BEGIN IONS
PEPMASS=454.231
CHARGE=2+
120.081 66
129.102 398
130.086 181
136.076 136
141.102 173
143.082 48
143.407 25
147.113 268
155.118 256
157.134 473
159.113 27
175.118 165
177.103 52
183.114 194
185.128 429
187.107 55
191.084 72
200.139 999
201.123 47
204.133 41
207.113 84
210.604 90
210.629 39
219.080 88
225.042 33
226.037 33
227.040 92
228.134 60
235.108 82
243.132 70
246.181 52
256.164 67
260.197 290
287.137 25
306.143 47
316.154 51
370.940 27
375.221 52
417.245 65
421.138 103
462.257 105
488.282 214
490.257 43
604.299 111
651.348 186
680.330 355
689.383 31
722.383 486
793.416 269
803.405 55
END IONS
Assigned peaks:
mz,ion
129.102,y1-18
130.086,y1-17
147.113,y1
200.139,a2
228.134,b2
260.197,y2
375.221,y3
421.138,int(SMSD)
462.257,y4
680.330,y6
793.416,y7
Call: NISMSDLK - 99%
Chemical formula: C37H66N10O14S
Theoretical neutral mass: 906.4481 Da
Backbone bonds with an ion: 6 of 7
Protein: Phenylalanine--tRNA ligase alpha subunit (pheS, P17921)
Taxon: Bacillus subtilis
Stretches of unproven order: S3-M4

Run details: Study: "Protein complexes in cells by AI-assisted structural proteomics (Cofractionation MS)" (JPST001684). Origin (species): Bacillus subtilis subsp. subtilis str. 168. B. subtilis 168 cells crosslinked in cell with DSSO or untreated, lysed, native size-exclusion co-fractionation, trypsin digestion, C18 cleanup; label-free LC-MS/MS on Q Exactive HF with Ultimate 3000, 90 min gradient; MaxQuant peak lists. Recorded for this sample: strain: 168. Peptides were produced with trypsin as the protease.